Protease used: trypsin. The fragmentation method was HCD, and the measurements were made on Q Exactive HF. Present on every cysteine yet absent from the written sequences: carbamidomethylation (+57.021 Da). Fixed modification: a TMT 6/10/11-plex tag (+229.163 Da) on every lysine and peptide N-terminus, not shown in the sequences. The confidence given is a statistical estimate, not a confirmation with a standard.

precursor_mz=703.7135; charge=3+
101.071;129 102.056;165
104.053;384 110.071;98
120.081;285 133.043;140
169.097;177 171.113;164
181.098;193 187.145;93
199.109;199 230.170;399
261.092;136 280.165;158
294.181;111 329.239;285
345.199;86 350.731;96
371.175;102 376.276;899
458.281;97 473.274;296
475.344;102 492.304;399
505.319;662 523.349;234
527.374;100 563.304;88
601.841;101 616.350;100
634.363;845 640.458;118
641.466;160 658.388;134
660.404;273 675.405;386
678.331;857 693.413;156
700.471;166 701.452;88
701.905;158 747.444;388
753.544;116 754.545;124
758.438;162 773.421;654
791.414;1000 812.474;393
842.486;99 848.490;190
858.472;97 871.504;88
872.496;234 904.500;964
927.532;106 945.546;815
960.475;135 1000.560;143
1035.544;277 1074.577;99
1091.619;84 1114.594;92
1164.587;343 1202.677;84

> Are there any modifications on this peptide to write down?
No, nothing to report.

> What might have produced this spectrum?
DFADILMEPTLEEK
Est. probability: 99%

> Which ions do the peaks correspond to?
791.414 b5, 904.500 b6, 376.276 y1, 678.331 b4, 634.363 y3, 945.546 y6, 505.319 y2, 230.170 tag ion, 747.444 y4, 104.053 immonium M, 1164.587 b8, 473.274 y6++, 120.081 immonium F, 1035.544 b7, 199.109 int PT, 181.098 int PT-H2O, 848.490 y5, 102.056 immonium E, 171.113 int PT-CO, 261.092 int ME, 927.532 y6-H2O, 616.350 y3-H2O, 1074.577 y7, 563.304 b3, 345.199 b1

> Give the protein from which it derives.
Midasin (Mdn1, A0A0G2K9L9), residues 3577 to 3590.